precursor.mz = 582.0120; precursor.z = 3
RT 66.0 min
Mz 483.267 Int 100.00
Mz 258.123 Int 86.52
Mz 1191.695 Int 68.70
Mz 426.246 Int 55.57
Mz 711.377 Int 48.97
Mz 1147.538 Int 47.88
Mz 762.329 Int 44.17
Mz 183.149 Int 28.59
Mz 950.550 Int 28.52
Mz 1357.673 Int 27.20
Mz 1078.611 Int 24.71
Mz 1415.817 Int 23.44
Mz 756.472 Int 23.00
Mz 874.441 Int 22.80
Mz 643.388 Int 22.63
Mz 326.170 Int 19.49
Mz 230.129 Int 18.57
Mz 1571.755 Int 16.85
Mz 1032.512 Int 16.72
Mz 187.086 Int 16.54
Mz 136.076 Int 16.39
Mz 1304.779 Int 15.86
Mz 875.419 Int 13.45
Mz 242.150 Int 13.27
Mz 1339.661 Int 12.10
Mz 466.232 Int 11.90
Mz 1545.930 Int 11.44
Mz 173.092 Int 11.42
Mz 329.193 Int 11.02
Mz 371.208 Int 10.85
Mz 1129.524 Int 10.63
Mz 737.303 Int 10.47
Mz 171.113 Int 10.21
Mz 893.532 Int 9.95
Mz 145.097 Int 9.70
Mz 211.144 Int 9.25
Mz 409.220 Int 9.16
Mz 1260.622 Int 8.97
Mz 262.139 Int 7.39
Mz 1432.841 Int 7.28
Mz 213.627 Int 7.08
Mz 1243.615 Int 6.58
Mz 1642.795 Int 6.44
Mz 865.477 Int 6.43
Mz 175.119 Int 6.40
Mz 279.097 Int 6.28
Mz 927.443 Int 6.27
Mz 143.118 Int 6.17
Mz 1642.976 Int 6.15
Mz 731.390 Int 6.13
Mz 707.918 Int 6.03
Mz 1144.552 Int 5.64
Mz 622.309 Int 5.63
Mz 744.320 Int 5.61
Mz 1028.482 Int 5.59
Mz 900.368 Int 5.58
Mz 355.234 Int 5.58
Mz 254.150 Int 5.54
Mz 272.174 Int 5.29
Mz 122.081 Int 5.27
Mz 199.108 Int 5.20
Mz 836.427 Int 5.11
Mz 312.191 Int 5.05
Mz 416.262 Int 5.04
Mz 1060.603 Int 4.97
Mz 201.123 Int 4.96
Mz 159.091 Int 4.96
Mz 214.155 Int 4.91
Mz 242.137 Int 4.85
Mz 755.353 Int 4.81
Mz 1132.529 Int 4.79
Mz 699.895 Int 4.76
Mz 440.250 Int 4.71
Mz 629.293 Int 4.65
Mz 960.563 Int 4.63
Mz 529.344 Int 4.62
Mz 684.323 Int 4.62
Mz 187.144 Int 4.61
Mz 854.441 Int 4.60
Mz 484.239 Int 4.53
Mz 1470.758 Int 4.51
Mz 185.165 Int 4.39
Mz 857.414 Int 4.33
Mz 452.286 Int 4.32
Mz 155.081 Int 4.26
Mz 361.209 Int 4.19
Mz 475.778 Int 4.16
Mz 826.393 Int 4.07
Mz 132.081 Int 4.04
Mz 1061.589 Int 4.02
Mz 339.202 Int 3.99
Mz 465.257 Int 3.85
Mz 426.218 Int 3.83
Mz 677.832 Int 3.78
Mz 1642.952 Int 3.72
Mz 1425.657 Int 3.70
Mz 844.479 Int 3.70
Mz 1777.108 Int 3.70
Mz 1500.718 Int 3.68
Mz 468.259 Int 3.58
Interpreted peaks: y1 at 175.119, y3 at 416.262, y4 at 529.344, y5 at 643.388, y6 at 756.472, y7 at 893.532, y8 at 950.550, y8²⁺ at 475.778, y9 at 1078.611, y10 at 1191.695, y11 at 1304.779, y12 at 1432.841, y13 at 1545.930, y14 at 1642.976, b2 at 199.108, b3 at 312.191, b4 at 440.250, y9-NH3 at 1061.589, y12-NH3 at 1415.817, a2 at 171.113, internal PLQ at 339.202, internal LQI at 355.234, internal PLQI at 452.286
Plausible peptides:
* TPLQIIQGHLNLIQR, high
Mods: none
Monoisotopic mass: 1743.0155 Da
Precursor mass error: -0.8 ppm
Bond coverage: 13 of 14
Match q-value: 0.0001
Source protein: Signal transduction histidine-protein kinase ArlS (arlS, Q7A2R7)
Residues: 246-260
Organism: Staphylococcus aureus
Precursor neutral mass: 1743.014 Da
Order not fixed by the main ion series: I13-Q14

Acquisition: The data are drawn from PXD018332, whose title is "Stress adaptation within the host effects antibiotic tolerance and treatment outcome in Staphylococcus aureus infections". organism=Staphylococcus aureus. The study asks how host-mediated stress (acidic pH, neutrophils, murine abscesses) and antibiotic treatment promote antibiotic-tolerant persisters in Staphylococcus aureus. Proteomics of insoluble protein fractions was used to link protein aggregation with dormancy and regrowth. Sample details: extract: insoluble protein fraction, trypsin digest. Enzyme: trypsin. The mass spectrometer used for acquisition was Q Exactive.